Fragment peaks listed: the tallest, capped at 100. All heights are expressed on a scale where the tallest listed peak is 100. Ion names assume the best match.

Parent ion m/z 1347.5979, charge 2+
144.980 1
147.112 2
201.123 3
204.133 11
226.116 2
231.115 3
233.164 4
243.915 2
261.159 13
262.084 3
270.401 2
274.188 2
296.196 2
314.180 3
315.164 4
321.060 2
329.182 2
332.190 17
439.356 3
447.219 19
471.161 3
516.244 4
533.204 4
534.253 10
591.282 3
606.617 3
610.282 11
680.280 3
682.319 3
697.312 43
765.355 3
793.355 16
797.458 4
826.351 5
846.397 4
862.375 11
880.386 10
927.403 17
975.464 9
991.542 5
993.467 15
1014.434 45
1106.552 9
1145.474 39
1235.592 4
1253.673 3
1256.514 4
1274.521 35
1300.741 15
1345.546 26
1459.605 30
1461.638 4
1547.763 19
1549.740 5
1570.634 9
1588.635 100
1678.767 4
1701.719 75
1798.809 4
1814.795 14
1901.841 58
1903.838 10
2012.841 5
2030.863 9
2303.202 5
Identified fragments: y1 +K (147.112), y2 +G (204.133), y3 +Q (332.190), y4 +D (447.219), y5 +Y (610.282), y6 +S (697.312), y7 +E (826.351), y8 +T (927.403), y9 +S (1014.434), y10 +M (1145.474), y11 +E (1274.521), y12 +A (1345.546), y13 +N (1459.605), y14 +E (1588.635), y15 +I (1701.719), y16 +L (1814.795), y17 +S (1901.841), b2 +LF (261.159), b5 +ASD (534.253), b7 +MQ (793.355), b8 +S (880.386), b9 +L (993.467), b10 +I (1106.552), b11 +E (1235.592), y3-NH3 (315.164), y6-NH3 (680.280), y11-H2O (1256.514), y14-H2O (1570.634), b3-H2O (314.180), b5-H2O (516.244), b8-H2O (862.375), b9-H2O (975.464), a2 (233.164), a7 (765.355), int. SL (201.123), int. QSL (329.182)
Call: LFASDMQSLIENAEMSTESYDQGK
Conf.: 99%
Modified residues: none; Calculated mass: 2693.1837 Da; Precursor mass error: -0.9 ppm; Share of listed intensity explained: 84%; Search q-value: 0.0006; Taxon: Homo sapiens; Cleavage: one end was not made by the enzyme; Order not fixed by the main ion series: L1-F2, A3-D5, M6-Q7

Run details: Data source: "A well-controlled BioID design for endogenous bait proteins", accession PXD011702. Sample organism: Homo sapiens. Sample conditions: strain: HCT116; material: cells; treatment: doxorubicin and biotin; dose: doxorubicin 1 µM; biotin 50 µM; time: 24 h; medium: McCoy's 5A with dialyzed FBS; extract: streptavidin enrichment of biotinylated proteins. Cleavage enzyme: trypsin. What were the spectra measured on? Q Exactive. Fragment peaks have been charge-reduced to 1+ wherever their charge could be determined.